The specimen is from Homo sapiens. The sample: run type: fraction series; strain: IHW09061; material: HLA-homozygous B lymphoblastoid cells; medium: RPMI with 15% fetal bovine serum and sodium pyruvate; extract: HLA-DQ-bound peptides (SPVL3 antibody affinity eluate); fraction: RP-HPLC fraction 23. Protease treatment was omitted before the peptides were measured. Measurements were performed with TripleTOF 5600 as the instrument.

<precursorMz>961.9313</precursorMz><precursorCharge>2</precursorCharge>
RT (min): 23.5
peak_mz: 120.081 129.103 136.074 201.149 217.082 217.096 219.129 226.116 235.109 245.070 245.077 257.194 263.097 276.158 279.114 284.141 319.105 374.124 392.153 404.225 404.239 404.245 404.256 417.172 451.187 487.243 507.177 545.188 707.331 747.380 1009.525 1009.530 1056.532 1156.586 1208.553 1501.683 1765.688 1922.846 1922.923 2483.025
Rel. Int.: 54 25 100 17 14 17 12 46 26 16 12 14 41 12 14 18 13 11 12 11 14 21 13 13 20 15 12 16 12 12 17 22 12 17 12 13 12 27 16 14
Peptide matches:
#1 FDEDEMFYVDLDKKE | 99%
Modified residues: none
Formula: C86H123N17O31S
Monoisotopic mass: 1921.8292 Da
Mass error: +9.8 ppm
Intensity explained: 40%
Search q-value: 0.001
Organism: Homo sapiens
Observed mass: 1921.848 Da
Fragment annotation:
120.081	imm(F)
136.074	imm(Y)
235.109	a2
276.158	y2
374.124	EDE internal
392.153	b3
404.245	y3
507.177	b4
747.380	y6
1009.525	y8
1156.586	y9
1922.846	parent